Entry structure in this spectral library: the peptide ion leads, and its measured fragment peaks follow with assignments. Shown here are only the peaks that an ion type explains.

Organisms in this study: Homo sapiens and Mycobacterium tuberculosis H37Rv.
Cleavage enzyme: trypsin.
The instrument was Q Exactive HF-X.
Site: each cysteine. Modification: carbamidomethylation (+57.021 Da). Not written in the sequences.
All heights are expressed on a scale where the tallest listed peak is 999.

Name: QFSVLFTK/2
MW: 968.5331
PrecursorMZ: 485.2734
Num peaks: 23
101.071 85 a1
120.081 999 immonium F
129.102 318 y1-H2O
130.086 161 y1-NH3
147.113 300 y1
159.113 159 internal-SV-CO
187.107 120 internal-SV
230.149 77 y2-H2O
233.165 54 internal-LF-CO
248.139 94 a2
248.160 317 y2
258.123 55 b2-H2O
261.160 51 internal-LF
300.192 94 internal-SVL
345.155 58 b3-H2O
346.139 55 b3-NH3
395.228 210 y3
444.223 97 b4-H2O
476.269 173 precursor-H2O 2+
508.313 247 y4
557.307 148 b5-H2O
694.413 245 y6
704.374 80 b6-H2O
Match probability: 99%

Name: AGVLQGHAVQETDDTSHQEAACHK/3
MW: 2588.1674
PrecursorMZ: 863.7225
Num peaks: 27
101.071 136 a2
110.071 999 immonium H
129.102 352 y1-H2O
147.112 252 y1
242.149 177 internal-LQ
266.123 135 internal-HQ
284.170 326 y2
490.721 201 y8 2+
584.759 223 y10 2+
715.317 223 y6
750.310 145 y13 2+
788.017 317 y21 3+
821.039 135 y22 3+
826.351 142 y7-NH3
843.376 229 y7
858.051 374 precursor-NH3 3+
870.350 189 y15-NH3 2+
928.393 227 y16 2+
963.912 377 y17 2+
980.429 154 y8
1032.443 291 y18 2+
1060.955 616 y19 2+
1067.464 152 y9
1116.467 202 y20-NH3 2+
1124.983 145 y20 2+
1153.492 145 b22 2+
1181.522 218 y21 2+
Match probability: 90%

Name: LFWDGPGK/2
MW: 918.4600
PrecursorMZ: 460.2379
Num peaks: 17
120.081 999 immonium F
127.087 65 internal-GP-CO
129.102 318 y1-H2O
130.086 138 y1-NH3
147.113 286 y1
155.081 60 internal-GP
159.092 258 immonium W
233.165 558 a2
261.159 75 b2
301.186 202 y3
321.648 66 y6-NH3 2+
340.198 49 y4-H2O
358.208 545 y4
473.235 245 y5
641.304 93 y6-H2O
659.314 579 y6
806.384 202 y7
Match probability: 99%